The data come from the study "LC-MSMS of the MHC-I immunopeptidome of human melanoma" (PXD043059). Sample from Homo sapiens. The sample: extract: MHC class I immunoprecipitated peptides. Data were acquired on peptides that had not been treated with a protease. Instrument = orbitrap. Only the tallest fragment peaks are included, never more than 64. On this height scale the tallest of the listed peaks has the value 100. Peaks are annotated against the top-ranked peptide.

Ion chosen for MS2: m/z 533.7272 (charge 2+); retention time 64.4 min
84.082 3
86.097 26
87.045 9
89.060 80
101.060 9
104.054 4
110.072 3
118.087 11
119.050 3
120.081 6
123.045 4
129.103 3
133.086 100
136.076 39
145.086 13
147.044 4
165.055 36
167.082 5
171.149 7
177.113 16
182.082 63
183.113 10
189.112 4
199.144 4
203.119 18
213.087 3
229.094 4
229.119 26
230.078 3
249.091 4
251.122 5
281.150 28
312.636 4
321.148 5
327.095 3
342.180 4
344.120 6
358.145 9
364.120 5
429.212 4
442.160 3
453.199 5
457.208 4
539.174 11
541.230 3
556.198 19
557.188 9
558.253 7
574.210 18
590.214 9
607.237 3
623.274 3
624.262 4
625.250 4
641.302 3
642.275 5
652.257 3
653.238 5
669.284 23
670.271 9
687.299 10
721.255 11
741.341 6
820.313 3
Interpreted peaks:
| m/z | ion |
|---|---|
| 118.087 | y1 +V |
| 249.091 | b2 +M(+15.99)T |
| 364.120 | b3 +D |
| 590.214 | b5 +PE |
| 721.255 | b6 +M |
| 229.119 | y2-H2O |
| 104.054 | imm M |
Sequence: M(+15.99)TDPEMVEV [0.90]
Calculated monoisotopic mass: 1065.4358 Da; Bonds covered: 5 of 8; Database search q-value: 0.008; Observed mass: 1065.440 Da; Residues whose order the peaks leave open: M1-T2, P4-E5, V7-E8